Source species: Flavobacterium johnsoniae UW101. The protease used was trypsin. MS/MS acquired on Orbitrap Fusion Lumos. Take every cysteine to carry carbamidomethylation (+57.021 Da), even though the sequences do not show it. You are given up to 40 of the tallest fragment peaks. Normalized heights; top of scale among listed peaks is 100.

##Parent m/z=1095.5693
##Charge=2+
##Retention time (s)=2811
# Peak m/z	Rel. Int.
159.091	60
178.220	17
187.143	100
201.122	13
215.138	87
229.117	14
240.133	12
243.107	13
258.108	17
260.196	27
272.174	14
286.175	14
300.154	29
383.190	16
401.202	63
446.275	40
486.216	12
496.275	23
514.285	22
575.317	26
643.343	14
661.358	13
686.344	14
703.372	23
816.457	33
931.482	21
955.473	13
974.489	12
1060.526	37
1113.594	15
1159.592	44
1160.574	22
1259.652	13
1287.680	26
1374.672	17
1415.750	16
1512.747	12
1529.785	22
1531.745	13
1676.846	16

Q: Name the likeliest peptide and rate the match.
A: TLADLFNQKVEDIQEWLK (prob. 99%)

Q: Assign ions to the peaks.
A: 159.09 W immonium; 187.14 a2; 201.12 DL-CO internal; 215.14 b2; 229.12 DL internal; 243.11 NQ internal; 258.11 QE internal; 260.20 y2; 286.18 b3; 300.15 LAD internal; 383.19 b4-H2O; 401.20 b4; 446.28 y3; 486.22 EDIQ internal; 496.28 b5-H2O; 514.29 b5; 575.32 y4; 643.34 b6-H2O; 661.36 b6; 686.34 y5-NH3; 703.37 y5; 816.46 y6; 931.48 y7; 1060.53 y8; 1113.59 b10-NH3; 1159.59 y9; 1259.65 b11; 1287.68 y10; 1374.67 b12; 1415.75 y11; 1512.75 y12-NH3; 1529.79 y12; 1676.85 y13

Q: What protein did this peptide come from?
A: ABC-type nitrate/sulfonate/bicarbonate transport systems periplasmic components-like protein (Fjoh_2834, A5FG09), residues 226 to 243.